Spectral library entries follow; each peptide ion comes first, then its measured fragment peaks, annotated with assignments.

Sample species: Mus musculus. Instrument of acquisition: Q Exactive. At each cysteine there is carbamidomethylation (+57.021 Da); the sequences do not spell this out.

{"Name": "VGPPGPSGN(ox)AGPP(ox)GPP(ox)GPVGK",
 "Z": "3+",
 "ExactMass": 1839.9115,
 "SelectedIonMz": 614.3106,
 "peakList": [[127.087, 25, "int. GP-CO"], [129.102, 15, "a2"], [147.112, 7, "y1"], [155.081, 16, "int. GP"], [171.076, 12, "int. P(ox)G"], [186.124, 7, "y2-H2O"], [204.134, 29, "y2"], [211.108, 7, "int. PP(ox)"], [268.129, 26, "int. GPP(ox)"], [325.149, 7, "int. GPP(ox)G"], [334.191, 12, "y7 2+"], [339.201, 7], [347.661, 10], [367.197, 9, "int. P(ox)GPV"], [400.254, 12, "y4"], [419.226, 11, "y9 2+"], [424.218, 10, "int. P(ox)GPVG"], [457.276, 8, "y5"], [467.753, 40, "y10 2+"], [521.272, 8, "int. PP(ox)GPVG"], [535.251, 8, "int. PP(ox)GPP(ox)G"], [539.281, 9], [570.323, 30, "y6"], [597.263, 7], [623.277, 16], [634.320, 8], [649.366, 8], [667.376, 62, "y7"], [724.398, 34, "y8"], [731.372, 8], [734.309, 15], [751.336, 24], [779.369, 11, "b9"], [808.358, 9], [837.446, 100, "y9"], [889.416, 10, "b11-H2O"], [890.402, 19, "b11-NH3"], [907.428, 23, "b11"], [934.497, 23, "y10"], [991.523, 14, "y11"]]}
Match confidence: strong